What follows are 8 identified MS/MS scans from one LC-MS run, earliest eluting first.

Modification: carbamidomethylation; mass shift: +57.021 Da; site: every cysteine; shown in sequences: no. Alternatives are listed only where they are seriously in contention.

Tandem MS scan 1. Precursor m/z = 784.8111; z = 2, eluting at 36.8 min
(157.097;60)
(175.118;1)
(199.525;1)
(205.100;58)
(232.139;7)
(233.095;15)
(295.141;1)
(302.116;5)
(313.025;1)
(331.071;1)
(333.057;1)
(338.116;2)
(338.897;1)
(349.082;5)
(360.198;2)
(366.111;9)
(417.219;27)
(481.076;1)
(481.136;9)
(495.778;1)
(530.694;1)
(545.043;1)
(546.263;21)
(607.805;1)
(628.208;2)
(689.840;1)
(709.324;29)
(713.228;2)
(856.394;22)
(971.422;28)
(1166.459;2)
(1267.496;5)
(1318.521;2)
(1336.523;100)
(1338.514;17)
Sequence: [+42.0106]-MCTYDFYEGQGR
Probability: 0.99
Other possibilities: n/a
Bond coverage: 8 of 11; Observed mass: 1567.608 Da
Labelled peaks:
y1 175.12
y2 232.14
y3 360.20
y4 417.22
y5 546.26
y6 709.32
b5 713.23
y7 856.39
y8 971.42

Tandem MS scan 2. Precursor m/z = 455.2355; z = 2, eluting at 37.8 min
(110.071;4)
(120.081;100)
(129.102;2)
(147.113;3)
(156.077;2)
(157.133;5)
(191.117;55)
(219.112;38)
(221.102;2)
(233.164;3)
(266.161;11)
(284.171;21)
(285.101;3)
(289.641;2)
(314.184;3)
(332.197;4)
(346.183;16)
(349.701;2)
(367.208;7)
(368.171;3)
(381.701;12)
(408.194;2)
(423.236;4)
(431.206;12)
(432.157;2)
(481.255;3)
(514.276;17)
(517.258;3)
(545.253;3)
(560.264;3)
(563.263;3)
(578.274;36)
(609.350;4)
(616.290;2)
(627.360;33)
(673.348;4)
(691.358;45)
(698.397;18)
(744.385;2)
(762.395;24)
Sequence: FALFM[+15.9949]HK
Probability: 0.99
Other possibilities: n/a
Bond coverage: 6 of 6; Observed mass: 908.456 Da
Labelled peaks:
imm(H) 110.07
imm(F) 120.08
y1-H2O 129.10
y1 147.11
a2 191.12
b2 219.11
y2-H2O 266.16
y2 284.17
int(M[+15.9949]H) 285.10
y4++ 289.64
b3-H2O 314.18
b3 332.20
y5++ 346.18
y6-CH4SO++ 349.70
y3-CH4SO 367.21
y6++ 381.70
int(LFM[+15.9949]) 408.19
precursor-CH4SO++ 423.24
y3 431.21
y4-CH4SO 514.28
int(LFM[+15.9949]H) 545.25
y4-H2O 560.26
y4 578.27
y5-CH4SO 627.36
y5 691.36
y6-CH4SO 698.40
y6 762.40

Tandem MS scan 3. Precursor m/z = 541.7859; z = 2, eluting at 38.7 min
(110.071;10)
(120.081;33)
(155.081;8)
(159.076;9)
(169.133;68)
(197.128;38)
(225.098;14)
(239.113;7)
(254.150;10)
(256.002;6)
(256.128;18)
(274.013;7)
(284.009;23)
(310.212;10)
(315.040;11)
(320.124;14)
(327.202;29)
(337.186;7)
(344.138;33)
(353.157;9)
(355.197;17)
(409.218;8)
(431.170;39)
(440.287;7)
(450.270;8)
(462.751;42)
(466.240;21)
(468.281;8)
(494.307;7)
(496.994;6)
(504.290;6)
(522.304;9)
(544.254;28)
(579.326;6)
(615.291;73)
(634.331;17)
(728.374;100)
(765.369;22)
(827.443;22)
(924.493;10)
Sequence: TGPVLAISHGM
Probability: 0.99
Other possibilities: n/a
Bond coverage: 7 of 10; Observed mass: 1081.557 Da
Labelled peaks:
imm(H) 110.07
int(GP) 155.08
b2 159.08
int(PV-CO) 169.13
int(PV) 197.13
int(SH) 225.10
int(GPV) 254.15
b3 256.13
int(PVL) 310.21
a4 327.20
b4-H2O 337.19
y3 344.14
b4 355.20
int(AISH) 409.22
y4 431.17
a5 440.29
b5-H2O 450.27
y9++ 462.75
b5 468.28
y5 544.25
y6 615.29
y7 728.37
y8 827.44
y9 924.49

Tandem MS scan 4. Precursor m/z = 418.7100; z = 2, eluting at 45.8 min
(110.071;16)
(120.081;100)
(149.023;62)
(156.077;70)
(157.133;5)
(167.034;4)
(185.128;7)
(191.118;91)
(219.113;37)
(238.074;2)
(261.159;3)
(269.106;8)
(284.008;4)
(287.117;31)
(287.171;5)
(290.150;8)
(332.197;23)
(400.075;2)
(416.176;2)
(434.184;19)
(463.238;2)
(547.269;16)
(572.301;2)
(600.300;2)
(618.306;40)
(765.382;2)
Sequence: AFALFMH
Probability: 0.99
Other possibilities: n/a
Bond coverage: 6 of 6; Observed mass: 835.405 Da
Labelled peaks:
imm(H) 110.07
imm(F) 120.08
y1 156.08
int(AL-CO) 157.13
int(AL) 185.13
a2 191.12
b2 219.11
int(LF) 261.16
y2-H2O 269.11
y2 287.12
b3 290.15
int(FAL) 332.20
y3-H2O 416.18
y3 434.18
int(ALFM) 463.24
y4 547.27
y5 618.31
y6 765.38

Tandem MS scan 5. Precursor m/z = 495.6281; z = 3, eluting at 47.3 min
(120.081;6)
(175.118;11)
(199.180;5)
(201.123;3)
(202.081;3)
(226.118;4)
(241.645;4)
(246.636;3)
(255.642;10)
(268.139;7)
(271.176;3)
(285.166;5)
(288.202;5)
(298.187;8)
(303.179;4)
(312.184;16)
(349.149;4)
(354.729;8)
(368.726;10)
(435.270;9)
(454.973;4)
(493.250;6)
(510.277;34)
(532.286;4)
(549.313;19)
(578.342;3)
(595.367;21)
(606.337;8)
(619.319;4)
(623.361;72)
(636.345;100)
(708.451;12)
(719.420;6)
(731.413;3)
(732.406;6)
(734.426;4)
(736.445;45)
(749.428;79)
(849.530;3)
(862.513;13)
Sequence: QRPQLLISNFIR
Probability: 0.99
Other possibilities: n/a
Bond coverage: 9 of 11; Observed mass: 1483.862 Da
Labelled peaks:
imm(F) 120.08
y1 175.12
int(IS) 201.12
int(SN) 202.08
int(PQ) 226.12
b4-H2O++ 246.64
b4++ 255.64
b2-NH3 268.14
y2-NH3 271.18
b2 285.17
y2 288.20
b5-H2O++ 303.18
b5++ 312.18
int(SNF) 349.15
b6++ 368.73
y3 435.27
b4-NH3 493.25
b4 510.28
y4-NH3 532.29
y4 549.31
a5 595.37
b5-NH3 606.34
y5-NH3 619.32
b5 623.36
y5 636.35
a6 708.45
b6-NH3 719.42
y6-H2O 731.41
y6-NH3 732.41
b6 736.45
y6 749.43
b7 849.53
y7 862.51

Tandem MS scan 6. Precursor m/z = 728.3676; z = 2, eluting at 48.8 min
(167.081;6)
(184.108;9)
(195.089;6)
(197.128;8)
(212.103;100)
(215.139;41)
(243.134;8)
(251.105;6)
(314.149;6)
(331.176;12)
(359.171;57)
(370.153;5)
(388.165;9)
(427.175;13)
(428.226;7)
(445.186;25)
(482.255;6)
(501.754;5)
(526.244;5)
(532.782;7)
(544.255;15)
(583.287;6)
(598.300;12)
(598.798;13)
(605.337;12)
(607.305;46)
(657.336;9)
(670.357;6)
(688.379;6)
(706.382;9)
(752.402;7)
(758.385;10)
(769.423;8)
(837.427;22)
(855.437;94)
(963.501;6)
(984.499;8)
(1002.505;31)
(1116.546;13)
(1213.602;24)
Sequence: EIPNFPTLVGHTM
Probability: 0.99
Other possibilities: n/a
Bond coverage: 10 of 12; Observed mass: 1454.721 Da
Labelled peaks:
int(PN-CO) 184.11
int(GH) 195.09
int(PN) 212.10
a2 215.14
b2 243.13
y2 251.11
int(PNF) 359.17
y3-H2O 370.15
y3 388.17
y4-H2O 427.18
y8++ 428.23
y4 445.19
y9++ 501.75
y5-H2O 526.24
y5 544.26
b5-H2O 583.29
y11-H2O++ 598.30
y11-H2O++ isotope 598.80
int(PTLVGH) 605.34
y11++ 607.31
y6 657.34
int(PNFPTL) 670.36
y7 758.39
y8-H2O 837.43
y8 855.44
y9-H2O 984.50
y9 1002.51
y10 1116.55
y11 1213.60

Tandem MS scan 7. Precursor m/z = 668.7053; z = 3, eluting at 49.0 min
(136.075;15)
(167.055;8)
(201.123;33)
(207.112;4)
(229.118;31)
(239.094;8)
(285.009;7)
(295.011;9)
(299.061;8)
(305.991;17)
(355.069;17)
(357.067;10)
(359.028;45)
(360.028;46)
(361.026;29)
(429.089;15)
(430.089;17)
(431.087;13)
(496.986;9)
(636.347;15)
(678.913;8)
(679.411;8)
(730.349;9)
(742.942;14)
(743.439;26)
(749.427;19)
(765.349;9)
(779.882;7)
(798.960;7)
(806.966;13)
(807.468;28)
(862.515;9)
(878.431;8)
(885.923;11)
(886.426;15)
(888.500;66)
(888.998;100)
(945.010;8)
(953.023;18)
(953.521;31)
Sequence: VEYQQRPQLLISNFIR
Probability: 0.99
Other possibilities: n/a
Bond coverage: 8 of 15; Observed mass: 2003.094 Da
Labelled peaks:
imm(Y) 136.08
a2 201.12
b2 229.12
y5 636.35
y11++ 678.91
y11++ isotope 679.41
y12++ 742.94
y6 749.43
y13++ 806.97
y7 862.52
y14++ 888.50
y14++ isotope 889.00
y15++ 953.02
y15++ isotope 953.52

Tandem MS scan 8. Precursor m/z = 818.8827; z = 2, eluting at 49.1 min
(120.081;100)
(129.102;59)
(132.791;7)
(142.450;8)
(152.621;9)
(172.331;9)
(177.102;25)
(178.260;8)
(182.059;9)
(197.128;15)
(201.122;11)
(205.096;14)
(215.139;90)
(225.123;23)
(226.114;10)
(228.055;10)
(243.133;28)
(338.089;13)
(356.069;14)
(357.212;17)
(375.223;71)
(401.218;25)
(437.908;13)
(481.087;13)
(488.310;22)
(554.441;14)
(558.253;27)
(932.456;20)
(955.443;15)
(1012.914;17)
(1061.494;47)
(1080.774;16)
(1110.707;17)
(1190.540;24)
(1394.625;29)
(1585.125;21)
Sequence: ELGFEEAEEDIKDI
Probability: 0.90
Other possibilities: n/a
Bond coverage: 6 of 13; Observed mass: 1635.751 Da
Labelled peaks:
imm(F) 120.08
int(GF-CO) 177.10
int(GF) 205.10
a2 215.14
b2-H2O 225.12
b2 243.13
y3-H2O 357.21
y3 375.22
y4 488.31
b5-H2O 558.25
y8 932.46
y9 1061.49
y10 1190.54
y12 1394.63

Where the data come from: Species sampled: Homo sapiens. These are HCD spectra.